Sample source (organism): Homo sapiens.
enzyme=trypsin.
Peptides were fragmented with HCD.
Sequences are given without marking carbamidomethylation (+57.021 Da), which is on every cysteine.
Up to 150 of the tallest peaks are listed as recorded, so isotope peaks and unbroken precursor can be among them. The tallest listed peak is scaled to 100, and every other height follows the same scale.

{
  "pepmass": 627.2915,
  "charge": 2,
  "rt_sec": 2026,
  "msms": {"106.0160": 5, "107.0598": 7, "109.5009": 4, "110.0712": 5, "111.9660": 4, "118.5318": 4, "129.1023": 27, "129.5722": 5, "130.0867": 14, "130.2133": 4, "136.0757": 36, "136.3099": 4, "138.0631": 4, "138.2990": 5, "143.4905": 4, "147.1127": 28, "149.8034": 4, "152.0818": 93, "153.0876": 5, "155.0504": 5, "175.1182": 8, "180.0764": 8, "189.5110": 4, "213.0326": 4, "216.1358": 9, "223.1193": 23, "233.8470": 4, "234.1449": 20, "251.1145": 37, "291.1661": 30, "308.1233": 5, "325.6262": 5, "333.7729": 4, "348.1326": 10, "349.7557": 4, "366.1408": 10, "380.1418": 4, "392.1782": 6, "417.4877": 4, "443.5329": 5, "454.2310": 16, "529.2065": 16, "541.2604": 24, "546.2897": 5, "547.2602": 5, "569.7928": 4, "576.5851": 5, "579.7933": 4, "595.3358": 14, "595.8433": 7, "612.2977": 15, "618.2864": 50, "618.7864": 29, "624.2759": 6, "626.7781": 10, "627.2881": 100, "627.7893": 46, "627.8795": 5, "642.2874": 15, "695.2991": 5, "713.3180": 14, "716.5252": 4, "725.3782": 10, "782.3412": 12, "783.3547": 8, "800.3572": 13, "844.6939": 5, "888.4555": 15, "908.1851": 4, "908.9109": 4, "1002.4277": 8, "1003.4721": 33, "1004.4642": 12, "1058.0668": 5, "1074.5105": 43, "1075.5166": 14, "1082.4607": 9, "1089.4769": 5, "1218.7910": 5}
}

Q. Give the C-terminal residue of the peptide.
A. K, that is, lysine.

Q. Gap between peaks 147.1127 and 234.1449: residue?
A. Difference 87.0322, in line with serine (S) (residue mass 87.0320).

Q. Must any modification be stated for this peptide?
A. Yes, the peptide is modified: acetylation on the N-terminus.

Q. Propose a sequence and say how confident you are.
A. (+42.01)-HADYIASYGSK
Match probability: 0.99

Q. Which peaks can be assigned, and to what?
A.
147.1127,y1
234.1449,y2
291.1661,y3
454.2310,y4
541.2604,y5
612.2977,y6
725.3782,y7
1003.4721,y9
1074.5105,y10
180.0764,b1
251.1145,b2
366.1408,b3
529.2065,b4
642.2874,b5
713.3180,b6
800.3572,b7
129.1023,y1-H2O
130.0867,y1-NH3
216.1358,y2-H2O
348.1326,b3-H2O
624.2759,b5-H2O
782.3412,b7-H2O
1002.4277,b9-H2O
152.0818,a1
223.1193,a2
618.2864,precursor-H2O++
308.1233,internal SYG
392.1782,internal DYI
110.0712,Imm-H
136.0757,Imm-Y
618.7864,precursor-H2O++ isotope
1075.5166,y10 isotope

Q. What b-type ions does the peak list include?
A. b1, b2, b3, b4, b5, b6 and b7.

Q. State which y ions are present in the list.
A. y1, y2, y3, y4, y5, y6, y7, y9 and y10.